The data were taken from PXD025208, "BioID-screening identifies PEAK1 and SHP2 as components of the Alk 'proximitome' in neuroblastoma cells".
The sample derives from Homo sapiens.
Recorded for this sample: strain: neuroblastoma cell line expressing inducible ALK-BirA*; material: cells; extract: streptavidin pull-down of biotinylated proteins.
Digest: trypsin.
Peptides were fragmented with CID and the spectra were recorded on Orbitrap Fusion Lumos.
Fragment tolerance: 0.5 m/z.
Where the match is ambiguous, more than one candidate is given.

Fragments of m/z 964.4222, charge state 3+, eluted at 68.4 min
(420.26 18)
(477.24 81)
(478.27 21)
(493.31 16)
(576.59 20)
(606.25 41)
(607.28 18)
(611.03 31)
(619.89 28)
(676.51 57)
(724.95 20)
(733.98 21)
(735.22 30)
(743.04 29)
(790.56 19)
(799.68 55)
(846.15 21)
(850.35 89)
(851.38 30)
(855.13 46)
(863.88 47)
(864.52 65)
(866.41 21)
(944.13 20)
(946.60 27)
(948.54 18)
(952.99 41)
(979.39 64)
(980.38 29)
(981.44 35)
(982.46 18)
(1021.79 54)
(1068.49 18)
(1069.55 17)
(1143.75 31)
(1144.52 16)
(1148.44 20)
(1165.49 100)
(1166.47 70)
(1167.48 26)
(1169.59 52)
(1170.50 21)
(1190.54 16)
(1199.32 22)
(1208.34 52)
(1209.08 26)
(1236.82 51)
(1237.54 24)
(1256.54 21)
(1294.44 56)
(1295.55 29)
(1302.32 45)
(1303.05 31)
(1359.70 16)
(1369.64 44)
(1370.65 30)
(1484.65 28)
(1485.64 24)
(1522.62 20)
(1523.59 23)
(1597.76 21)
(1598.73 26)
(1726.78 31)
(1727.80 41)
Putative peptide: [TMTpro]-STSGNDDSTSLDLEWEDEEGMNR
Conf.: 99%
Calculated monoisotopic mass: 2890.2371 Da
Intensity explained: 78%
Bonds covered: 17 of 22
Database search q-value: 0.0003
Taxon: Homo sapiens
Measured neutral mass: 2890.245 Da
Residues whose order the peaks leave open: S1-T2, S3-D6, N22-R23
Ions assigned: 420.26 is y3, 477.24 is y4, 606.25 is y5, 735.22 is y6, 850.35 is y7, 979.39 is y8, 1165.49 is y9, 1294.44 is y10, 1522.62 is y12, 493.31 is b2, 866.41 is b6, 981.44 is b7, 1068.49 is b8, 1169.59 is b9, 1256.54 is b10, 1369.64 is b11, 1484.65 is b12, 743.04 is b12^2, 1597.76 is b13, 799.68 is b13^2, 1726.78 is b14, 863.88 is b14^2, 1021.79 is b16^2, 1143.75 is b18^2, 1208.34 is b19^2, 1236.82 is b20^2, 1302.32 is b21^2, 1148.44 is y9-NH3, 676.51 is b11-H2O^2, 733.98 is b12-H2O^2, 790.56 is b13-H2O^2, 855.13 is b14-H2O^2, 478.27 is y4 isotope, 607.28 is y5 isotope, 851.38 is y7 isotope, 980.38 is y8 isotope, 982.46 is b7 isotope, 1166.47 is y9 isotope, 1170.50 is b9 isotope, 1295.55 is y10 isotope, 1370.65 is b11 isotope, 1485.64 is b12 isotope, 1523.59 is y12 isotope, 1598.73 is b13 isotope, 1727.80 is b14 isotope